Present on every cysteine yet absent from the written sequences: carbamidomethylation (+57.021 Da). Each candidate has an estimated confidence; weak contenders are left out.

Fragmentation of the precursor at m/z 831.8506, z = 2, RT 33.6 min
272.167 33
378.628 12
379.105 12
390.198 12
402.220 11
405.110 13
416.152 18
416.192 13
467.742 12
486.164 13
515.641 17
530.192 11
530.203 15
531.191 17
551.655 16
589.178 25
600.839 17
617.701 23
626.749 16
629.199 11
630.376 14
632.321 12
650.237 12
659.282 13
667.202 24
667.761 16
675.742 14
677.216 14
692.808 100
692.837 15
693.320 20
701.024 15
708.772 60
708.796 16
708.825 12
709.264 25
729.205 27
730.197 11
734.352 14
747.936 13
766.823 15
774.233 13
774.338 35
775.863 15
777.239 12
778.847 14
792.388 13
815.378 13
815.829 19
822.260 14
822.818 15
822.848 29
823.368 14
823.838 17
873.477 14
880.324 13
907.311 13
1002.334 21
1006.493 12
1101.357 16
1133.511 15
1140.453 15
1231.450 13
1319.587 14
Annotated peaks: y2+ = 272.17, b3+ = 416.15, b4+ = 530.20, y10++ = 692.81, y11++ = 774.34, precursor-H2O++ = 822.85, b7+ = 1002.33, y8+ = 1133.51
Likeliest peptide: DYHNY(+79.97)QTLFEPR - almost certain, 98%
Modified residues: phosphorylation on Y5 | Elemental formula: C72H100N19O25P | Theoretical neutral mass: 1661.6875 Da | Intensity explained: 23% | Bonds covered: 6 of 11 | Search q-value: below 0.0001 | Source protein: FMR1-interacting protein NUFIP1 (NUFIP1, Q9UHK0) | Protein positions: 437-448 | Order taken from the database: Y5-T7, L8-E10, P11-R12

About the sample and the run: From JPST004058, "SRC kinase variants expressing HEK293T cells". Origin (species): Homo sapiens. Sample conditions: strain: HEK293T; material: cell lysate; extract: TiO2 phosphopeptide enrichment. Proteolysis was carried out with trypsin.